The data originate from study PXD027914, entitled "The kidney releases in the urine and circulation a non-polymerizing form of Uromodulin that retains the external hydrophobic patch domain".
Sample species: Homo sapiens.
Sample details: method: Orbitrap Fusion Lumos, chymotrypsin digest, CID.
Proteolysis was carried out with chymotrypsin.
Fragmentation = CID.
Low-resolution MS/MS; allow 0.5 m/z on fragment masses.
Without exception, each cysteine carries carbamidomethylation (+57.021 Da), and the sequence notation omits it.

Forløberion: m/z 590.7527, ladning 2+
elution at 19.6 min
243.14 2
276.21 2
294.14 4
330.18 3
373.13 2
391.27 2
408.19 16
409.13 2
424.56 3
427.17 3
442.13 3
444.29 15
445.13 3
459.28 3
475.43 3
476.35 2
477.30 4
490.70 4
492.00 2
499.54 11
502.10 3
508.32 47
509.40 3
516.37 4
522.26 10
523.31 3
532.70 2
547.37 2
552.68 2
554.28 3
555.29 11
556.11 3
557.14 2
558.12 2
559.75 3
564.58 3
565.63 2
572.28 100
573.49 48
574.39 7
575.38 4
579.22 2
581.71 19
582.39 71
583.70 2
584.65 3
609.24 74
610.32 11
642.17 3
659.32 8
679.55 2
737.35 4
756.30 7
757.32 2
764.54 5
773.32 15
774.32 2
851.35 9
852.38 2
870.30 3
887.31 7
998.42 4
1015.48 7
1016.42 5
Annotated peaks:
294.14 y2
408.19 y3
522.26 y4
609.24 y5
737.35 y6
851.35 y7
330.18 b3
444.29 b4
572.28 b5
659.32 b6
773.32 b7
887.31 b8
1015.48 b9
391.27 y3-NH3
427.17 b4-NH3
554.28 b5-H2O
555.29 b5-NH3
756.30 b7-NH3
870.30 b8-NH3
998.42 b9-NH3
581.71 prec-H2O 2+
409.13 y3 isotope
445.13 b4 isotope
523.31 y4 isotope
556.11 b5-NH3 isotope
610.32 y5 isotope
757.32 b7-NH3 isotope
774.32 b7 isotope
852.38 y7 isotope
1016.42 b9 isotope
Candidates:
1) NSQNQSNNQF, almost certain
Molecular formula: C46H69N17O20
Calculated mass: 1179.4905 Da
Precursor error: +0.3 ppm
Explained intensity: 58%
Bond coverage: 7 of 9
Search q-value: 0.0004
Stretches of unproven order: N1-Q3